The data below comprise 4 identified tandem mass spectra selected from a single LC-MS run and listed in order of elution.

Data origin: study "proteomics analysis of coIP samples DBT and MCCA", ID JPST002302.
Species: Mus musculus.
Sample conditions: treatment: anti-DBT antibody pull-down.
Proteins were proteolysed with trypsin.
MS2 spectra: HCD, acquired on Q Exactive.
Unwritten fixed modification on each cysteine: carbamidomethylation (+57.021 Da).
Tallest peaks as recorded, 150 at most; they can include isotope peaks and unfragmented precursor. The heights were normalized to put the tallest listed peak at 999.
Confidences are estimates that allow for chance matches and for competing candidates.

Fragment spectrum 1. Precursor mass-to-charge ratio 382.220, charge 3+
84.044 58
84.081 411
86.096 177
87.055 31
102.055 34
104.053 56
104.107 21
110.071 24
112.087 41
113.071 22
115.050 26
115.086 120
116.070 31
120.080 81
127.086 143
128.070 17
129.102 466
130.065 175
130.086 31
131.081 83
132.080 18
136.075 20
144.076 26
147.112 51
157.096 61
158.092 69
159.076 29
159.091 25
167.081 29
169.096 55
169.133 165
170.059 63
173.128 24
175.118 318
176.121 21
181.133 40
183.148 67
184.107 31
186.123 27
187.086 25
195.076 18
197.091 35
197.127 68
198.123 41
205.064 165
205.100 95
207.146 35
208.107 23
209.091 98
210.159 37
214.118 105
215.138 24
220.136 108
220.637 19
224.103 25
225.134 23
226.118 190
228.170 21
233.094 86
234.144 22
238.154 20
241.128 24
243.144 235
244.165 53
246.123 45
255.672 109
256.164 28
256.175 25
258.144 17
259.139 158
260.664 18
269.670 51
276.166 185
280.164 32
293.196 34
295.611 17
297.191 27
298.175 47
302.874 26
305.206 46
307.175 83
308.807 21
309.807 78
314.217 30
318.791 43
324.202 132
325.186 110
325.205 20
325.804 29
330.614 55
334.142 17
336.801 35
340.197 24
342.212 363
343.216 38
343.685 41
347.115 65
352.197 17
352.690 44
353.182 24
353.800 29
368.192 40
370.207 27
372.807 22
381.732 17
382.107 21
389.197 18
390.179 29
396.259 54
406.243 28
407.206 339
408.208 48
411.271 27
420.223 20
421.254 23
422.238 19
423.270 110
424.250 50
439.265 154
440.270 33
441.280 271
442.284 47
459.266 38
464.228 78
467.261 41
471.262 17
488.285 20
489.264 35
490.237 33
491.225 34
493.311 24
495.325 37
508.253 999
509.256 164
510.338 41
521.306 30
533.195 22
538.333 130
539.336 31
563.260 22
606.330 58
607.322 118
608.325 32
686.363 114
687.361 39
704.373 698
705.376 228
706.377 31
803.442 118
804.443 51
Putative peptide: VNKVPVTMTR
Conf.: almost certain, 99%
Modified residues: none
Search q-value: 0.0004
Protein: Titin (Ttn, A2ASS6)
Assignments:
- y1, 175.12
- y2, 276.17
- y3, 407.21
- y4, 508.25
- y5, 607.32
- y6, 704.37
- y6++, 352.69
- y7, 803.44
- b2, 214.12
- b3, 342.21
- b4, 441.28
- b5, 538.33
- b5++, 269.67
- y1-NH3, 158.09
- y2-NH3, 259.14
- y3-H2O, 389.20
- y3-NH3, 390.18
- y4-NH3, 491.23
- y6-H2O, 686.36
- y6-H2O++, 343.69
- b2-NH3, 197.09
- b3-H2O, 324.20
- b3-NH3, 325.19
- b4-H2O, 423.27
- b4-NH3, 424.25
- b5-NH3, 521.31
- b5-H2O++, 260.66
- a2, 186.12
- a3, 314.22
- a5, 510.34
- int. VP-CO, 169.13
- int. VP, 197.13
- int. TM-CO, 205.10
- int. KV, 228.17
- int. TM, 233.09
- int. NK, 243.14
- int. PVT-H2O, 280.16
- int. PVT, 298.18
- int. TMT, 334.14
- int. NKVP, 439.27
- immonium K-NH3, 84.08
- immonium N, 87.06
- immonium M, 104.05
- immonium R-NH3, 112.09
- y1 M+1, 176.12
- b3-H2O M+1, 325.21
- b3 M+1, 343.22
- y3 M+1, 408.21
- int. NKVP M+1, 440.27
- b4 M+1, 442.28
- y4 M+1, 509.26
- b5 M+1, 539.34
- y5 M+1, 608.33
- y6-H2O M+1, 687.36
- y6 M+1, 705.38
- y6 M+2, 706.38
- y7 M+1, 804.44

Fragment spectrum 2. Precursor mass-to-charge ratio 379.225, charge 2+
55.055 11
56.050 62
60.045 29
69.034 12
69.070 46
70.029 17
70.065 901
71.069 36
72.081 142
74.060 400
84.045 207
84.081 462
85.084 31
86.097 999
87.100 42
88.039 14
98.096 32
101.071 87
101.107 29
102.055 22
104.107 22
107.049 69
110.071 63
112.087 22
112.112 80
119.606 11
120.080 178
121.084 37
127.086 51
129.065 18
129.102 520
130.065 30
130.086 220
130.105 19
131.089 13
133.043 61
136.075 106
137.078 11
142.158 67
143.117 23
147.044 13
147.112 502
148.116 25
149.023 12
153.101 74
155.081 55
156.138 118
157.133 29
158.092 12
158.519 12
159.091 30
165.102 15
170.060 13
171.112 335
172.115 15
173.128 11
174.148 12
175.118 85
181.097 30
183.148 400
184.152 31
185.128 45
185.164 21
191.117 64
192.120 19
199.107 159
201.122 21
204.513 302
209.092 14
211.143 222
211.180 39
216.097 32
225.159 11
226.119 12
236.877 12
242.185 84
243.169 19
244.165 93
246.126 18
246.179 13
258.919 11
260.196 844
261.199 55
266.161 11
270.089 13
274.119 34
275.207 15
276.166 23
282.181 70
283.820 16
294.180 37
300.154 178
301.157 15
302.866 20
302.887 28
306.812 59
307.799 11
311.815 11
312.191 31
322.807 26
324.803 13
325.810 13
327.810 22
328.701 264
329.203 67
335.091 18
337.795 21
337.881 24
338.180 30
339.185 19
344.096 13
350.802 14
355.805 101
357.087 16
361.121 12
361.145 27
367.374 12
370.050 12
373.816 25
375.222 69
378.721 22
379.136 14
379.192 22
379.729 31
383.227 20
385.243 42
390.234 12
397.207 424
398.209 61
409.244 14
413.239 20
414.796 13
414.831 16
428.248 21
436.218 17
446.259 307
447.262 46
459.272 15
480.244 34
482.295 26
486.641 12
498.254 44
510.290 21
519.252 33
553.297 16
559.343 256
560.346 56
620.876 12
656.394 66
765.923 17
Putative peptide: TPIADLK
Conf.: almost certain, 99%
Modified residues: none
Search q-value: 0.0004
Protein: Titin (Ttn, A2ASS6)
Assignments:
- y1, 147.11
- y2, 260.20
- y3, 375.22
- y4, 446.26
- y5, 559.34
- y6, 656.39
- y6++, 328.70
- b2, 199.11
- b3, 312.19
- b4, 383.23
- b5, 498.25
- y1-H2O, 129.10
- y1-NH3, 130.09
- y2-H2O, 242.19
- y2-NH3, 243.17
- y4-H2O, 428.25
- b2-H2O, 181.10
- b3-H2O, 294.18
- b5-H2O, 480.24
- a1, 74.06
- a2, 171.11
- int. IA-CO, 157.13
- int. PI-CO, 183.15
- int. IA, 185.13
- int. PI, 211.14
- int. PIA, 282.18
- int. IAD, 300.15
- int. PIAD, 397.21
- int. IADL, 413.24
- int. PIADL, 510.29
- immonium P, 70.07
- immonium K-NH3, 84.08
- immonium L/I, 86.10
- immonium D, 88.04
- immonium K, 101.11
- immonium P M+1, 71.07
- immonium K-NH3 M+1, 85.08
- immonium L/I M+1, 87.10
- y1-H2O M+1, 130.11
- y1-NH3 M+1, 131.09
- y1 M+1, 148.12
- a2 M+1, 172.12
- int. PI-CO M+1, 184.15
- y2 M+1, 261.20
- int. IAD M+1, 301.16
- y6++ M+1, 329.20
- int. PIAD M+1, 398.21
- y4 M+1, 447.26
- y5 M+1, 560.35

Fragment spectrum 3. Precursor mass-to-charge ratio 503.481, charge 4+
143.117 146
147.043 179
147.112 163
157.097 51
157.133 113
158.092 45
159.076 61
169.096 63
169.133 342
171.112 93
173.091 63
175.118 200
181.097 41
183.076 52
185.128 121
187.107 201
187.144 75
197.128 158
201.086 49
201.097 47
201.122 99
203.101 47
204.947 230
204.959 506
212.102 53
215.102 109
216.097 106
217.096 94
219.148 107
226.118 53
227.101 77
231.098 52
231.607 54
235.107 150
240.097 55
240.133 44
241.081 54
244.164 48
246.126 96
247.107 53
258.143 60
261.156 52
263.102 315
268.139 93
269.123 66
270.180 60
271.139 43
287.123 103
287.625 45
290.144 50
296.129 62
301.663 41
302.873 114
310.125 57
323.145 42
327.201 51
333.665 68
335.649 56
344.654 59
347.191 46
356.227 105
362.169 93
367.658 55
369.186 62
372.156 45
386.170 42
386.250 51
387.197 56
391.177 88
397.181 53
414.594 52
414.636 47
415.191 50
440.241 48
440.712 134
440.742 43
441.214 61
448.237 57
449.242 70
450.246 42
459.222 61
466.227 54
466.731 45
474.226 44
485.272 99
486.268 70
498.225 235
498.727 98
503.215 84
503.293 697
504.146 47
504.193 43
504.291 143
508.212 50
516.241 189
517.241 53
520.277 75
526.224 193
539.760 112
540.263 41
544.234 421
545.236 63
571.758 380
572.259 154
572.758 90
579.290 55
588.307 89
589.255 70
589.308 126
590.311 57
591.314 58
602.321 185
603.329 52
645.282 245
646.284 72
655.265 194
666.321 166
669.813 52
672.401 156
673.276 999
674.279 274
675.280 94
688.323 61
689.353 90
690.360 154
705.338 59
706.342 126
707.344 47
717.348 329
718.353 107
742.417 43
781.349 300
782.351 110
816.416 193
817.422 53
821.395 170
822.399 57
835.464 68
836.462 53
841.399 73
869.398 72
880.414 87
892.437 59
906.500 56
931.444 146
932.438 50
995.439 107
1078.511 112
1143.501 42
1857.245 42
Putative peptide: EREEEPVFDVDSEM[Oxidation]RK
Conf.: almost certain, 99%
Modified residues: oxidation on M14
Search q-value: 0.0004
Protein: Titin (Ttn, A2ASS6)
Assignments:
- y1, 147.11
- y4, 579.29
- y5, 666.32
- y5++, 333.67
- y6, 781.35
- y6++, 391.18
- y7, 880.41
- y7++, 440.71
- y8, 995.44
- y8++, 498.23
- y9++, 571.76
- y11++, 669.81
- b3, 415.19
- b4, 544.23
- b5, 673.28
- b7, 869.40
- y3-CH4SO, 386.25
- y5-CH4SO, 602.32
- y5-CH4SO++, 301.66
- y6-CH4SO, 717.35
- y7-CH4SO, 816.42
- y8-CH4SO, 931.44
- y8-CH4SO++, 466.23
- y9-CH4SO, 1078.51
- y9-CH4SO++, 539.76
- b2-H2O, 268.14
- b2-NH3, 269.12
- b3-H2O, 397.18
- b4-H2O, 526.22
- b5-H2O, 655.27
- a3, 387.20
- a4, 516.24
- a5, 645.28
- a7, 841.40
- int. VFD, 362.17
- int. PVFD, 459.22
- y7++ M+1, 441.21
- y8-CH4SO++ M+1, 466.73
- y8++ M+1, 498.73
- a4 M+1, 517.24
- y9-CH4SO++ M+1, 540.26
- b4 M+1, 545.24
- y9++ M+1, 572.26
- y9++ M+2, 572.76
- y5-CH4SO M+1, 603.33
- a5 M+1, 646.28
- b5 M+1, 674.28
- b5 M+2, 675.28
- y6-CH4SO M+1, 718.35
- y6 M+1, 782.35
- y7-CH4SO M+1, 817.42

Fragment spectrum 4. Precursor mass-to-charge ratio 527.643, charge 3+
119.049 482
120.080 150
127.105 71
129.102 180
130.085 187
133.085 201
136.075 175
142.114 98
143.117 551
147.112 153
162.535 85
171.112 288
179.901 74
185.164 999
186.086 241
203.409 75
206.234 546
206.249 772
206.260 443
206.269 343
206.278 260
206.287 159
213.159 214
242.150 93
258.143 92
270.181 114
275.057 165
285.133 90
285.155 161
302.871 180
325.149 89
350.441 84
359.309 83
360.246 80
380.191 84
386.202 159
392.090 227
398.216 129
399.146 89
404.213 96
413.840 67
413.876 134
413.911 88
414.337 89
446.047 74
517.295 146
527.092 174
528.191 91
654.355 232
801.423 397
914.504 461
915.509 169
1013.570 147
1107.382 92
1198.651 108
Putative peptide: VLGIANVLFHLEQK
Conf.: almost certain, 99%
Modified residues: none
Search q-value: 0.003
Protein: Ryanodine receptor 2 (Ryr2, E9Q401)
Assignments:
- y1, 147.11
- y3, 404.21
- y4, 517.30
- y5, 654.36
- y6, 801.42
- y7, 914.50
- y8, 1013.57
- y10, 1198.65
- b2, 213.16
- b3, 270.18
- y1-H2O, 129.10
- y1-NH3, 130.09
- y2-NH3, 258.14
- y3-H2O, 386.20
- a2, 185.16
- int. GIA, 242.15
- int. ANV, 285.16
- int. HLE, 380.19
- int. LFH, 398.22
- immonium F, 120.08
- y7 M+1, 915.51